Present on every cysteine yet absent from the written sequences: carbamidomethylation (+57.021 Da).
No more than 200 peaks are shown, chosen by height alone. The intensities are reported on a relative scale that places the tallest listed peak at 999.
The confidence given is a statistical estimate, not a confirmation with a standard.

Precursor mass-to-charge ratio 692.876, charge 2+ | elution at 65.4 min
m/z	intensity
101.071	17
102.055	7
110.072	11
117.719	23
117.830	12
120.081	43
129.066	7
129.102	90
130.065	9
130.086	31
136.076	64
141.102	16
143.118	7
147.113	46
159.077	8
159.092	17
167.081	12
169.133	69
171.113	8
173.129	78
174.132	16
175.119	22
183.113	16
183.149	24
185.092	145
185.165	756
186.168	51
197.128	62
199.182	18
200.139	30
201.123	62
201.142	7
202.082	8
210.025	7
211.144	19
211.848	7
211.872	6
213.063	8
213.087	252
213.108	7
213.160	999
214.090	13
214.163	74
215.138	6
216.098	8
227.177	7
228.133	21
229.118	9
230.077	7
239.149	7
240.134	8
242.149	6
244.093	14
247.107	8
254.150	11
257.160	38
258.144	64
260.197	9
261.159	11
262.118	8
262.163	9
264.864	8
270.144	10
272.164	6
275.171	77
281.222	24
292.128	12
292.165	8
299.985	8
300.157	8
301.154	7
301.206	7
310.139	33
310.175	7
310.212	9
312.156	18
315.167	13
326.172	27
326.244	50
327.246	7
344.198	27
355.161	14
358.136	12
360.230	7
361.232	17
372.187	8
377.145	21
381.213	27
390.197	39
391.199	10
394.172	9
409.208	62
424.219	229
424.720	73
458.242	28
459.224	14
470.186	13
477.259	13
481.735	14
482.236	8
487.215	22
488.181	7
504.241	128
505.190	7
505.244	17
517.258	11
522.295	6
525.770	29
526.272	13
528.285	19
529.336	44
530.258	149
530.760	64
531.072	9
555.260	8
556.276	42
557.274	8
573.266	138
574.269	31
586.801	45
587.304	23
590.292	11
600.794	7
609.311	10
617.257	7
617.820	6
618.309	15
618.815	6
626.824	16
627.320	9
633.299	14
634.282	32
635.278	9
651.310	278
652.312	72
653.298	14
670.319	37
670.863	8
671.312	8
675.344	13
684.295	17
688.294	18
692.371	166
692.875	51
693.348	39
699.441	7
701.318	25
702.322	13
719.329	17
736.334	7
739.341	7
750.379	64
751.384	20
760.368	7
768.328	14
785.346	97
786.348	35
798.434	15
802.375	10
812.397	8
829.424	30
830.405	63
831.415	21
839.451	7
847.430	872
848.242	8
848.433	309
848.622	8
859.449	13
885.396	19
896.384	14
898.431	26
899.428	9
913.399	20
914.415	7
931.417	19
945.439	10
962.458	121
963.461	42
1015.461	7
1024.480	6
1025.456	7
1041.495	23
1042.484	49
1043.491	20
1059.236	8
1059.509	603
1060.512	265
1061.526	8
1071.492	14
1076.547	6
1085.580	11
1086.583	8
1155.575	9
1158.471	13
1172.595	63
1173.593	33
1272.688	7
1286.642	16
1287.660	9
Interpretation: VIIPDPVFNDQK (0.99)
Modified residues: none
Formula: C64H101N15O19
Calculated mass: 1383.7398 Da
Share of listed intensity explained: 80%
Bonds covered: 10 of 11
Precursor neutral mass: 1383.737 Da
Residues whose order the peaks leave open: V1-I2
Fragment matches: 101.07 Q immonium, 120.08 F immonium, 129.10 y1-H2O, 130.09 y1-NH3, 147.11 y1, 169.13 int. PV-CO, 183.15 int. IP-CO, 185.09 int. PD-CO, 185.17 a2, 186.17 a2 13C, 197.13 int. PV, 199.18 int. II-CO, 202.08 int. ND-CO, 211.14 int. IP, 213.09 int. PD, 213.16 b2, 214.09 int. PD 13C, 214.16 b2 13C, 216.10 int. DQ-CO, 227.18 int. II, 230.08 int. ND, 244.09 int. DQ, 257.16 y2-H2O, 258.14 y2-NH3, 262.12 int. FN, 275.17 y2, 310.14 int. PDP, 312.16 int. DPV, 326.17 int. IPD, 326.24 b3, 327.25 b3 13C, 344.20 int. PVF, 358.14 int. NDQ, 372.19 y3-H2O, 377.15 int. FND, 390.20 y3, 391.20 y3 13C, 409.21 int. PDPV, 424.22 y7(2+), 424.72 y7(2+) 13C, 458.24 int. PVFN, 459.22 int. DPVF, 481.74 y8(2+), 482.24 y8(2+) 13C, 487.22 y4-NH3, 504.24 y4, 505.24 y4 13C, 530.26 y9(2+), 530.76 y9(2+) 13C, 556.28 int. PDPVF, 573.27 int. PVFND, 574.27 int. PVFND 13C, 586.80 y10(2+), 587.30 y10(2+) 13C, 633.30 y5-H2O, 634.28 y5-NH3, 651.31 y5, 652.31 y5 13C, 670.32 int. PDPVFN, 692.88 precursor(2+), 750.38 y6, 751.38 y6 13C, 829.42 y7-H2O, 830.41 y7-NH3, 831.42 y7-NH3 13C, 847.43 y7, 848.43 y7 13C, 945.44 y8-NH3, 962.46 y8, 963.46 y8 13C, 1041.50 y9-H2O, 1042.48 y9-NH3, 1043.49 y9-NH3 13C, 1059.51 y9, 1060.51 y9 13C, 1155.58 y10-NH3, 1172.60 y10, 1173.59 y10 13C

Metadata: Biological source: Segatella baroniae B14. The sample: strain: B14; material: cells; medium: M2-B. The protein sample was treated with trypsin for digestion. The instrument in this experiment was Q Exactive HF; ions were fragmented by HCD.